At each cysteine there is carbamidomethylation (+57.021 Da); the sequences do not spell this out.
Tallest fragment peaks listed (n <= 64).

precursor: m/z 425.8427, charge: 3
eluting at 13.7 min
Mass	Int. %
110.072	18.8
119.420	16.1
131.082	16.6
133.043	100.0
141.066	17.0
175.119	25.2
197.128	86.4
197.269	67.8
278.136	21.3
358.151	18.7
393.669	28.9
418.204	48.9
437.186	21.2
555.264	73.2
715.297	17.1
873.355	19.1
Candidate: ELCSACHNER (prob. 99%)
Formula: C48H78N18O19S2
Calculated mass: 1274.5132 Da
Mass error: -5.4 ppm
Share of listed intensity explained: 63%
Protein match: Sulfhydryl oxidase 1 (QSOX1, O00391)
Taxon: Homo sapiens
Observed mass: 1274.506 Da
Residues the ladder does not order: E1-C3, N8-E9
What each peak is: imm. H at 110.072; imm. C(cam) at 133.043; y1 at 175.119; y4++ at 278.136; y5++ at 358.151; y6++ at 393.669; y3 at 418.204; y7++ at 437.186; y4 at 555.264; y5 at 715.297

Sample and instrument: Derived from Homo sapiens. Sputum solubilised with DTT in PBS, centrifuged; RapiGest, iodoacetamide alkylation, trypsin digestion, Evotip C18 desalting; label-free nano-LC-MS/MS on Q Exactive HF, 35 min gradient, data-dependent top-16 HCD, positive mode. Recorded for this sample: material: sputum. Protein digestion was performed with trypsin. Which instrument? Q Exactive HF.